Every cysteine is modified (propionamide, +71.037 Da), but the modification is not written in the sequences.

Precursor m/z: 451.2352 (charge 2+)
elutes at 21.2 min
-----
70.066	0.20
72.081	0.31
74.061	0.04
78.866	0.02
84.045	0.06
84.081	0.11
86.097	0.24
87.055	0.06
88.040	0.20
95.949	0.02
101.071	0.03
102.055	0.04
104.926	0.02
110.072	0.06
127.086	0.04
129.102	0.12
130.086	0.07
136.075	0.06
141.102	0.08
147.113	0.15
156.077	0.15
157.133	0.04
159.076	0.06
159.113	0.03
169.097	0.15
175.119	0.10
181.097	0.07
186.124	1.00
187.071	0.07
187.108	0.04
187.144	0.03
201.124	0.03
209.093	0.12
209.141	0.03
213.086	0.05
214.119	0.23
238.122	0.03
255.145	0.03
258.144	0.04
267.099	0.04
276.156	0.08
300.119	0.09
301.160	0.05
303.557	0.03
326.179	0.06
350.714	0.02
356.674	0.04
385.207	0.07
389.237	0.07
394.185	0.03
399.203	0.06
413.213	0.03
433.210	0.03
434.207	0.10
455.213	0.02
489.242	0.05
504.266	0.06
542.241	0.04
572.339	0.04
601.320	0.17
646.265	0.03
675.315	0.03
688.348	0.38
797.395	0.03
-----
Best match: NVSPDIEK
Assignment confidence: confident
Modified residues: none
Precursor error: +0.6 ppm
Source protein: Utrophin (UTRN, A0AAA9TJR2)
Species: Bos taurus
Neutral mass: 900.456 Da
Matched peaks:
70.066,immonium P
72.081,immonium V
84.045,immonium E-18
84.081,immonium K-17
86.097,immonium L/I
87.055,a1
88.040,immonium D
102.055,immonium E
129.102,y1-18
130.086,y1-17
147.113,y1
159.113,internal-VS-28
169.097,internal-VS-18
186.124,a2
187.108,internal-VS
213.086,internal-PD
214.119,b2
258.144,y2-18
276.156,y2
300.119,internal-SPD
301.160,y5^2+
385.207,y7-18^2+
389.237,y3
455.213,internal-PDIE
504.266,y4
601.320,y5
688.348,y6

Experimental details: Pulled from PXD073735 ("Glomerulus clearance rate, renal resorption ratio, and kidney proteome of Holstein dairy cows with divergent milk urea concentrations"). The origin of the sample is Bos taurus. Digestion of the proteins employed trypsin. Measured on Q Exactive HF.